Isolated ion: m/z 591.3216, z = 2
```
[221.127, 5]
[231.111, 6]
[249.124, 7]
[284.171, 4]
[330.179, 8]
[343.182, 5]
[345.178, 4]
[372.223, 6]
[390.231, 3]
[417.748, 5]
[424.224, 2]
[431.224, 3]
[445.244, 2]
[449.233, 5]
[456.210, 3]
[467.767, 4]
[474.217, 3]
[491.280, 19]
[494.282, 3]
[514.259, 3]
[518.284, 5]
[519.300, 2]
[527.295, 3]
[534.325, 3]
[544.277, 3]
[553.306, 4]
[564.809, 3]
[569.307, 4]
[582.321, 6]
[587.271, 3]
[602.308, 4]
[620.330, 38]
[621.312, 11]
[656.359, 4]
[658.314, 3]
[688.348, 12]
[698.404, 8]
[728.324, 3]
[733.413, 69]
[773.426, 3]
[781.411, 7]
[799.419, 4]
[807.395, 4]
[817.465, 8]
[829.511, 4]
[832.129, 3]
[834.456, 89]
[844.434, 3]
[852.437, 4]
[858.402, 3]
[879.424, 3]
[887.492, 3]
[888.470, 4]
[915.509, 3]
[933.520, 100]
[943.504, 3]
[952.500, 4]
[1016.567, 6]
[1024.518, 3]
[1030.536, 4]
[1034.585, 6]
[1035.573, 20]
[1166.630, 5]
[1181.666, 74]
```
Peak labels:
y3 390.231
y4 491.280
y5 620.330
y6 733.413
y7 834.456
y8 933.520
y9 1034.585
b2 249.124
b4 449.233
y3-H2O 372.223
y5-H2O 602.308
y8-H2O 915.509
y9-H2O 1016.567
b2-H2O 231.111
b3-H2O 330.179
b4-H2O 431.224
a2 221.127
p-H2O 2+ 582.321
internal-TKD 345.178
internal-ETKD 474.217
Potential peptides:
- FTVTLETKDK, 99%
PTMs: none
Chemical formula: C53H88N12O18
Calculated mass: 1180.6340 Da
Precursor error: -4.5 ppm
Protein match: Alpha-2-macroglobulin-like protein 1 (A2ML1, A8K2U0)
Species: Homo sapiens
Measured neutral mass: 1180.629 Da
Stretches of unproven order: K8-K10

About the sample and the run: The sample under study is from Homo sapiens. Conditions of this sample: material: esophageal biopsy. Protease: trypsin. Acquisition was done on timsTOF Pro 2.